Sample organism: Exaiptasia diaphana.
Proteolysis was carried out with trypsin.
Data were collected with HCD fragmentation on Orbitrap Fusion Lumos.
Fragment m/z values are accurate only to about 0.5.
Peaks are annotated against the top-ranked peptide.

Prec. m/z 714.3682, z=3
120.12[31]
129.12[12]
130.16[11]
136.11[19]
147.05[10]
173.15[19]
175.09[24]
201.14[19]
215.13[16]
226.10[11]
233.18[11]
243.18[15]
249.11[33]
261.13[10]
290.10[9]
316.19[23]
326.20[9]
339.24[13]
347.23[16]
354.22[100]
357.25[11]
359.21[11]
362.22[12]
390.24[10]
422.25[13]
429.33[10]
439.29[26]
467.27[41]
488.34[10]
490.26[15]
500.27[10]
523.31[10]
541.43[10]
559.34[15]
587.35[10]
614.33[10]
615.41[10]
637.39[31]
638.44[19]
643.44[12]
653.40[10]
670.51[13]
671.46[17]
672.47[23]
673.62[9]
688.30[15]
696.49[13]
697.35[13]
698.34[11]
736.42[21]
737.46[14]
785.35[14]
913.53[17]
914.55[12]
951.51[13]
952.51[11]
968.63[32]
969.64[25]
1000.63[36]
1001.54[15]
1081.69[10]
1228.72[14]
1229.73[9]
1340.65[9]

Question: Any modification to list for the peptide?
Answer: No.

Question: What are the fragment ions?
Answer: 175.09 is y1; 290.10 is y2; 490.26 is y4; 637.39 is y5; 736.42 is y6; 951.51 is y8; 1340.65 is y11; 243.18 is b2; 357.25 is b3; 688.30 is b6; 339.24 is b3-H2O; 523.31 is b5-H2O; 215.13 is a2; 120.12 is F immonium; 136.11 is Y immonium

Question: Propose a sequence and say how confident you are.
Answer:
  EINIAFLPYESQVFSLDR	0.99

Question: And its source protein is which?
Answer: Uncharacterized protein (A0A913YN60), residues 126 to 143.

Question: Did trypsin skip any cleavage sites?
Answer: It has none.

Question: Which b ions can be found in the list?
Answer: b2, b3 and b6.

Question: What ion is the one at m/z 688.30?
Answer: m/z 688.30: b6, the first 6 residues (EINIAF), charge 1+.